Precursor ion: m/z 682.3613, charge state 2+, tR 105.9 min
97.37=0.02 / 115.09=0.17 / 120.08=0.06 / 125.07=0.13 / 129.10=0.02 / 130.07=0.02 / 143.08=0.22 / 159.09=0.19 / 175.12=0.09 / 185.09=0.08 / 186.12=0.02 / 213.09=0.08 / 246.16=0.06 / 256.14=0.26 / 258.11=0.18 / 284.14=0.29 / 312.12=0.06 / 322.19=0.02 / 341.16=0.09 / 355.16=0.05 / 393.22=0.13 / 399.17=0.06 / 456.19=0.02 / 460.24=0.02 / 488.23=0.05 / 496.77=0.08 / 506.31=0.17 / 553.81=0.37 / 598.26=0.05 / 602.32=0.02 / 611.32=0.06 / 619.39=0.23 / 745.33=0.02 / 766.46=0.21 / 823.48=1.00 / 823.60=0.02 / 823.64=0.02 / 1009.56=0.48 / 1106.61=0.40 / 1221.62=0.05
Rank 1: AADPWGFILFAR
Certainty: high, 99%
Mods: none; Molecular formula: C67H94N16O15; Monoisotopic mass: 1362.7085 Da; Bond coverage: 10 of 11; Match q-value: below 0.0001; Organism: Paracoccus denitrificans; Measured neutral mass: 1362.708 Da
Ions assigned: y(1) 175.12, y(2) 246.16, y(3) 393.22, y(4) 506.31, y(5) 619.39, y(6) 766.46, y(7) 823.48, y(8) 1009.56, y(9) 1106.61, y(9)(2+) 553.81, y(10)(2+) 611.32, b(2) 143.08, b(3) 258.11, b(4) 355.16, b(6) 598.26, b(7) 745.33, y(8)-NH3(2+) 496.77, y(10)-H2O(2+) 602.32, b(2)-H2O 125.07, a(2) 115.09, int. DP-CO 185.09, int. DP 213.09, int. PW-CO 256.14, int. PW 284.14, int. PWG 341.16, int. DPW 399.17, int. DPWG 456.19, int. PWGF 488.23, F immonium 120.08, W immonium 159.09

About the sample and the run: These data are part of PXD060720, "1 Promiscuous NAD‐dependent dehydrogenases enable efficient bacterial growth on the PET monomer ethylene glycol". Taxon: Paracoccus denitrificans SD1. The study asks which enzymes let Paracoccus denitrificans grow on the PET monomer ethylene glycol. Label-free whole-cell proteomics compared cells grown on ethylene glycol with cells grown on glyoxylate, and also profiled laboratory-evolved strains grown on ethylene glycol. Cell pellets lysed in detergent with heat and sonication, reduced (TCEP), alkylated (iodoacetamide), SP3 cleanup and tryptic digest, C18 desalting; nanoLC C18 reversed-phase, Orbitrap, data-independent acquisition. The sample: material: cells. Proteins were proteolysed with trypsin. Precursors were fragmented using HCD; instrument: Orbitrap Exploris 480.